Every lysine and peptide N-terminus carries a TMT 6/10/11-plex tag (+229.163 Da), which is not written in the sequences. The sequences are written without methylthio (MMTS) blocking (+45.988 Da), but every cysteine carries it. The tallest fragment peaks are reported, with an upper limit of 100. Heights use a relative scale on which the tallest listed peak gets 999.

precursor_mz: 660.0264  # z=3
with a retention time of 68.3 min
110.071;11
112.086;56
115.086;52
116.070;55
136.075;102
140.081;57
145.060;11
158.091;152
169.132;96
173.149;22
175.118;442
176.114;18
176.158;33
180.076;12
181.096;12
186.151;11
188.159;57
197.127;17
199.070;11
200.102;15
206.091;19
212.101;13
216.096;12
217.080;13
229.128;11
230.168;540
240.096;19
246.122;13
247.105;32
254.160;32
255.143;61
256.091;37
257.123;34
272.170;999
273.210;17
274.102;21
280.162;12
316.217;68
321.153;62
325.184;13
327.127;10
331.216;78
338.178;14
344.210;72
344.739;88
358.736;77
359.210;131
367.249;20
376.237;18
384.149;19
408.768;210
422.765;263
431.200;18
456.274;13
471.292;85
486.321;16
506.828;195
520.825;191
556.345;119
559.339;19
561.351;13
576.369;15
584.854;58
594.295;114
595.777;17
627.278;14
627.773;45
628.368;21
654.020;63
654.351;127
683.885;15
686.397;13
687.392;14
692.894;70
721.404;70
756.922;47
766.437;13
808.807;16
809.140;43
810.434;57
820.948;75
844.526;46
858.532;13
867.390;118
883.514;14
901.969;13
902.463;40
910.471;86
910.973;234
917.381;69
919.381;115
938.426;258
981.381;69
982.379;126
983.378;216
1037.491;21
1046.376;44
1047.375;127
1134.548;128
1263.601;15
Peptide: EKQPVAGSEGAQYR
How sure: 0.99
PTMs: only the fixed ones
Molecular formula: C80[13C]8H142N22[15N]2O27
Calculated monoisotopic mass: 1977.0685 Da
Mass error: -5.6 ppm
Cleavages seen: 13 of 13
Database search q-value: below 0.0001
Order taken from the database: none
Fragment matches: {"112.086": "immonium R-NH3", "136.075": "immonium Y", "158.091": "y1-NH3", "175.118": "y1", "216.096": "internal AGS", "230.168": "intact tag", "256.091": "internal GSE-H2O", "257.123": "internal GAQ", "274.102": "internal GSE", "321.153": "y2-NH3", "325.184": "internal QPV", "331.216": "a1", "338.178": "y2", "358.736": "b2++", "359.210": "b1", "422.765": "b3++", "471.292": "b4++", "520.825": "b5++", "556.345": "b6++", "584.854": "b7++", "594.295": "y5", "628.368": "b8++", "654.020": "prec-H2O+++", "654.351": "prec-NH3+++", "683.885": "b9-H2O++", "692.894": "b9++", "721.404": "b10++", "756.922": "b11++", "810.434": "y13++", "820.948": "b12++", "844.526": "b3", "867.390": "y8", "938.426": "y9", "1037.491": "y10", "1134.548": "y11"}

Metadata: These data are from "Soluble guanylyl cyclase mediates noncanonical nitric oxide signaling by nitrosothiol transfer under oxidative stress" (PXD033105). Species listed for the study: Mus musculus and Rattus norvegicus. Enzyme used for proteolysis: trypsin. Data were collected on Q Exactive HF.